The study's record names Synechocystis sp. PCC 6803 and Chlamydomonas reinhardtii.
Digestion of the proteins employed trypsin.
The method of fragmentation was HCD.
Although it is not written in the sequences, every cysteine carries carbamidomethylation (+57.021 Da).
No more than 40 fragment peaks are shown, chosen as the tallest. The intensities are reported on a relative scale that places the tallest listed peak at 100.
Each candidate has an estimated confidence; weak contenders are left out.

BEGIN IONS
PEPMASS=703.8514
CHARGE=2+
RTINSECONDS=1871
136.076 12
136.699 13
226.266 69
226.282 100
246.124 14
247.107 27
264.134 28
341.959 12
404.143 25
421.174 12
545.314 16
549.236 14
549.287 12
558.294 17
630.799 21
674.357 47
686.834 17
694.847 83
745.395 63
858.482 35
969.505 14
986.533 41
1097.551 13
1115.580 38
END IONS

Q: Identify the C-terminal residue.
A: K, lysine.

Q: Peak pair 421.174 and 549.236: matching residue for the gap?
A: The two peaks differ by 128.062; this matches glutamine (Q), residue mass 128.059.

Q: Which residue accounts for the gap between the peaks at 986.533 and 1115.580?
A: They sit 129.047 apart, and that matches glutamate (E) (residue mass 129.043).

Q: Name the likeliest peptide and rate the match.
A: QYEQLAEQNRK [high]

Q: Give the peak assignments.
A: 136.076 -> imm(Y) | 264.134 -> a2 | 404.143 -> b3-NH3 | 421.174 -> b3 | 545.314 -> y4 | 549.236 -> b4 | 549.287 -> y9-H2O 2+ | 558.294 -> y9 2+ | 630.799 -> b10 2+ | 674.357 -> y5 | 694.847 -> prec-H2O 2+ | 745.395 -> y6 | 858.482 -> y7 | 969.505 -> y8-NH3 | 986.533 -> y8 | 1097.551 -> y9-H2O | 1115.580 -> y9

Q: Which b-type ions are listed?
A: b3, b4 and b10.

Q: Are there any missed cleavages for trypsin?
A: Yes; the enzyme missed 1, after R10.